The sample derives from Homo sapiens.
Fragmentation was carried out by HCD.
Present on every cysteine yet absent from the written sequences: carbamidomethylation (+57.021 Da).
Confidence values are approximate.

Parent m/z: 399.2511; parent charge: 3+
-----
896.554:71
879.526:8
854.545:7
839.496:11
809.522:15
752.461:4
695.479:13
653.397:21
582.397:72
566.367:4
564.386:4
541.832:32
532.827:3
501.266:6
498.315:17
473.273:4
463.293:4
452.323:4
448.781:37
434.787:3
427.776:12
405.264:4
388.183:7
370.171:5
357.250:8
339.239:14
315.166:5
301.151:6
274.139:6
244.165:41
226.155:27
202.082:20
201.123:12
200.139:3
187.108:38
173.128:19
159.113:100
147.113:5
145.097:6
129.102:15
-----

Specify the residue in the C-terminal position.
Lysine [K].

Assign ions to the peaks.
y1 at 147.11 | y2 at 244.17 | y3 at 357.25 | y5 at 582.40 | y6 at 695.48 | y7 at 809.52 | y7²⁺ at 405.26 | y8 at 896.55 | y8²⁺ at 448.78 | y9²⁺ at 498.32 | y10²⁺ at 541.83 | b2 at 201.12 | b5 at 501.27 | b8 at 839.50 | y1-H2O at 129.10 | y2-H2O at 226.16 | y3-H2O at 339.24 | y8-NH3 at 879.53 | y10-H2O²⁺ at 532.83 | a2 at 173.13 | a5 at 473.27 | SV-CO internal at 159.11 | SV internal at 187.11 | SN internal at 202.08 | SVS internal at 274.14 | VSN internal at 301.15 | SNL internal at 315.17 | SVSN internal at 388.18 | LPKL internal at 452.32

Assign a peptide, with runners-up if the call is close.
ISVSNLPKLPK
Certainty: 0.99

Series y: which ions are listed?
y1, y2, y3, y5, y6, y7, y8, y9 and y10.

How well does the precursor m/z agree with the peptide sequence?
Error -1.8 ppm vs. calculated m/z 399.2518.

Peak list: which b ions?
b2, b5 and b8.